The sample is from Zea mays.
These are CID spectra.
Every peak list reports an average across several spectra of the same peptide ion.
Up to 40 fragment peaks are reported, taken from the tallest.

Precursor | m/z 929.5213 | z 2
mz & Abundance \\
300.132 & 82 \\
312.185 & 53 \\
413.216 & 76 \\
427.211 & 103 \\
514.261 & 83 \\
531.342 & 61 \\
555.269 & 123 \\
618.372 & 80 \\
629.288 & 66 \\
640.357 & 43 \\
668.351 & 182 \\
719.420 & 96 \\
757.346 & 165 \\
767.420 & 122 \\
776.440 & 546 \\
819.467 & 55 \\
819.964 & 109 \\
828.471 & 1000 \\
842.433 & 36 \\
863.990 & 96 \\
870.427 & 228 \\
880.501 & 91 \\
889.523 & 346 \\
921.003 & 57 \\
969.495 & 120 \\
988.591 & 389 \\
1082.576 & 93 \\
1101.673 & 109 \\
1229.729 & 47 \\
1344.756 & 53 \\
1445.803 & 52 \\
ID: MAPITDQIVIGTSGTLIK (confident)
Molecular formula: C82H144N20O26S
Theoretical neutral mass: 1857.0281 Da
Matched intensity: 95%
Backbone bonds with an ion: 13 of 17
Order not shown by the fragments: G14-K18
Assignments:
mz,ion
531.34,y5
618.37,y6
719.42,y7
776.44,y8
889.52,y9
988.59,y10
1101.67,y11
1229.73,y12
1344.76,y13
1445.80,y14
828.47,y16²⁺
863.99,y17²⁺
300.13,b3
413.22,b4
514.26,b5
629.29,b6
757.35,b7
870.43,b8
969.50,b9
1082.58,b10
819.47,y16-H2O²⁺
819.96,y16-NH3²⁺
842.43,a8
921.00,p-NH3²⁺
312.19,internal PIT
427.21,internal PITD
555.27,internal PITDQ
668.35,internal PITDQI